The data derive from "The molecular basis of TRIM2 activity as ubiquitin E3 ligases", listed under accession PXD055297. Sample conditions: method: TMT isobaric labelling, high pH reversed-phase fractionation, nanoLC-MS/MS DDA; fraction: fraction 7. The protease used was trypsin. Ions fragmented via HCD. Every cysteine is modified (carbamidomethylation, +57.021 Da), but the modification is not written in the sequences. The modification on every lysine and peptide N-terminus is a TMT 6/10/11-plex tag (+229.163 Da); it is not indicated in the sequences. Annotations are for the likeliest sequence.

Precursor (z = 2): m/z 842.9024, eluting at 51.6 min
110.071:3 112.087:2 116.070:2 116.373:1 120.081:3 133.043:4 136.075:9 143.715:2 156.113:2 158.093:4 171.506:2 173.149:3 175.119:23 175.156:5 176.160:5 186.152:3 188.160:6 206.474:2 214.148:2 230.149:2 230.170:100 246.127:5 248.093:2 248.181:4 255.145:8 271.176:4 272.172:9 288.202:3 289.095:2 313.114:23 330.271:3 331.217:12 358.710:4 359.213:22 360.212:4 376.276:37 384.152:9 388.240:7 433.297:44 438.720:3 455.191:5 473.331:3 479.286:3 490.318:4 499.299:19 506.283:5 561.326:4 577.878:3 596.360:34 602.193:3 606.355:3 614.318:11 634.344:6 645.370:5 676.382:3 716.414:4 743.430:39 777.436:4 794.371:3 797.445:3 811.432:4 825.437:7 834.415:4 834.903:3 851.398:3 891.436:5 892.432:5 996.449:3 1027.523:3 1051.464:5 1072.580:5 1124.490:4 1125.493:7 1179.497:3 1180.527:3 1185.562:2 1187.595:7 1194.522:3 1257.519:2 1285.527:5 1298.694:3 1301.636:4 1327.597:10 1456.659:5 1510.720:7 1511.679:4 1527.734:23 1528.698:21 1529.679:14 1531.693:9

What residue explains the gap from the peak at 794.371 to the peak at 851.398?
For a gap of 57.027, the match is glycine (G), with residue mass 57.021.

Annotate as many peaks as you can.
Imm-R-NH3 = 112.087, Imm-F = 120.081, Imm-C(cam) = 133.043, y1-NH3 = 158.093, y1 = 175.119, tag ion = 230.170, y2-NH3 = 271.176, y2 = 288.202, a1 = 331.217, b1 = 359.213, b2 = 506.283, y4 = 561.326, a3 = 606.355, b3 = 634.344, b4 = 794.371, y7 = 834.415, b5 = 851.398, y8 = 891.436, y8 iso1 = 892.432, y9 = 1051.464, b8 = 1124.490

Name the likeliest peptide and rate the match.
EFQCGSGECILR
Probability: 99%

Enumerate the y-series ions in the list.
y1, y2, y4, y7, y8 and y9.